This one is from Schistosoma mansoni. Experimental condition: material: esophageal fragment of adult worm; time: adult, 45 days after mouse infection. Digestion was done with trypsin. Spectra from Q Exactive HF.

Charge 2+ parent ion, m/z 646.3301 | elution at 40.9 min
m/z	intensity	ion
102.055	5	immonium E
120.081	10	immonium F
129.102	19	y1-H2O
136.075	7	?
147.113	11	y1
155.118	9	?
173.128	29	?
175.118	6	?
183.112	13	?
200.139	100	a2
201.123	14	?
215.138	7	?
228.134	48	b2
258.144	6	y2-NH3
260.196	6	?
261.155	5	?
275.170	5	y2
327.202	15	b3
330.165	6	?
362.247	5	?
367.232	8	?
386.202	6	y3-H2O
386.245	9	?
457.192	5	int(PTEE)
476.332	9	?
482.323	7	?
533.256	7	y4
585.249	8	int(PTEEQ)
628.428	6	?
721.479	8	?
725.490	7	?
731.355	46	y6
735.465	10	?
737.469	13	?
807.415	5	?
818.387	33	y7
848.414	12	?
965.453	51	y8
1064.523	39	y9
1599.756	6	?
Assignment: NIVFSPTEEQK
Estimated confidence: 99%
PTMs: none
Calculated monoisotopic mass: 1290.6456 Da
Precursor mass error: +0.1 ppm
Share of listed intensity explained: 67%
Backbone bonds with an ion: 7 of 10
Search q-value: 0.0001
From protein: Proliferation-associated protein 2G4, 38kDa (M24 family) (A0A3Q0KPU0)
Neutral mass: 1290.646 Da
Residues the ladder does not order: N1-I2, P6-T7